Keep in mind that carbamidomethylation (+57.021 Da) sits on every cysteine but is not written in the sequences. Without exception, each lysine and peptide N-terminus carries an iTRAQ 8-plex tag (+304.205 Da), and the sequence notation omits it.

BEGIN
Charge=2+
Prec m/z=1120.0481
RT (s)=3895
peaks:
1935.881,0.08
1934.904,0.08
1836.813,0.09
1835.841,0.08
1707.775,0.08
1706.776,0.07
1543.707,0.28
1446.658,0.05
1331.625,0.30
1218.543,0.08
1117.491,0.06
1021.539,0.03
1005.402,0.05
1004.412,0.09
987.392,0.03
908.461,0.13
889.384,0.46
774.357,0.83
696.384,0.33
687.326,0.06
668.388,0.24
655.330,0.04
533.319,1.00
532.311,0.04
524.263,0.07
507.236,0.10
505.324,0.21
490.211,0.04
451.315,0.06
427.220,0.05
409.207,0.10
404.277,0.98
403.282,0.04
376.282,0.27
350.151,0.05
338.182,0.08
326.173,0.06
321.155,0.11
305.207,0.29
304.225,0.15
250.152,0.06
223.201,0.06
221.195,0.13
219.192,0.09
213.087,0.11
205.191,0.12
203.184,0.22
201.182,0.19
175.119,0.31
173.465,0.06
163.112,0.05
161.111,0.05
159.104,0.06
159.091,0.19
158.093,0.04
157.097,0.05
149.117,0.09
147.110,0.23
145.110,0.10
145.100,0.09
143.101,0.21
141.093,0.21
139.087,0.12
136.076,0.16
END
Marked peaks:
175.119 y1
338.182 y2
524.263 y3
687.326 y4
774.357 y5
889.384 y6
1004.412 y7
1117.491 y8
1218.543 y9
1331.625 y10
1446.658 y11
1543.707 y12
1706.776 y13
1835.841 y14
404.277 b1
533.319 b2
696.384 b3
908.461 b5
1021.539 b6
158.093 y1-NH3
321.155 y2-NH3
507.236 y3-NH3
987.392 y7-NH3
376.282 a1
505.324 a2
668.388 a3
213.087 PD internal
326.173 PDL internal
350.151 YW internal
427.220 PDLT internal
655.330 PDLTID internal
136.076 imm Y
159.091 imm W
1707.775 y13 iso1
Candidate: VEYPDLTIDDSYWYR, probability 99%
Modifications: only the fixed ones; Calculated monoisotopic mass: 2238.0788 Da; Precursor error: +1.3 ppm; Intensity explained: 69%; Bonds covered: 14 of 14; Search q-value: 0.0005; Stretches of unproven order: none

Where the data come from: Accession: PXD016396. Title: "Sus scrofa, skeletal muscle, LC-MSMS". Organism: Sus scrofa domesticus. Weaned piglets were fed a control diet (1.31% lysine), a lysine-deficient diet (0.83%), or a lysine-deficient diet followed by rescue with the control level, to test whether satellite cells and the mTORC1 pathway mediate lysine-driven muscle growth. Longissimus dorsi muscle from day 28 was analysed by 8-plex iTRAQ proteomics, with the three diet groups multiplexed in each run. The sample: run type: fraction series; strain: Duroc x Landrace x Large White crossbred; material: longissimus dorsi skeletal muscle; multiplexed diets: control (1.31% lysine), lysine deficiency (0.83% lysine), lysine rescue, pooled reference; fraction: 14. The sample was digested using trypsin. The instrument in this experiment was Orbitrap Fusion; ions were fragmented by HCD.